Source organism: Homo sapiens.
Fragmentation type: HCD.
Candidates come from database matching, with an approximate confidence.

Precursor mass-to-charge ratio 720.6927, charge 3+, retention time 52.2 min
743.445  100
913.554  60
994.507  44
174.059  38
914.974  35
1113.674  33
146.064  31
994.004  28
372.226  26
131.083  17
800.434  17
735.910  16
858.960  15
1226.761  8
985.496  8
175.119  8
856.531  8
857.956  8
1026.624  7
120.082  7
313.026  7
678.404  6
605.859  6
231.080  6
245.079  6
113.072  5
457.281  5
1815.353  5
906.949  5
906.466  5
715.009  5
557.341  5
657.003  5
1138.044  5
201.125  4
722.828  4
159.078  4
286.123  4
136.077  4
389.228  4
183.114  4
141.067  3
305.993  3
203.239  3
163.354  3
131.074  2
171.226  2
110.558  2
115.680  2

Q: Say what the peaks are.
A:
y1	175.119
y6	743.445
y6 2+	372.226
y7	856.531
y8	913.554
y8 2+	457.281
y9	1026.624
y10	1113.674
y10 2+	557.341
y11	1226.761
y12 2+	678.404
y13 2+	735.910
y14 2+	800.434
y15 2+	857.956
y16 2+	914.974
y18 2+	994.004
b1	174.059
b2	231.080
y16-NH3 2+	906.466
y18-NH3 2+	985.496
a1	146.064
prec-NH3 3+	715.009
int. GT-CO	131.083
int. GT-H2O	141.067
int. GT	159.078
int. LS-H2O	183.114
int. LS	201.125
int. DE	245.079
y18 2+ iso1	994.507

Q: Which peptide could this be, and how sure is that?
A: [+42.0106]-MGTNDEDELSLGLPTELKR (prob. 0.99)

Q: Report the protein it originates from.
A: Reticulophagy regulator 1 (RETREG1, Q9H6L5), residues 357 to 375.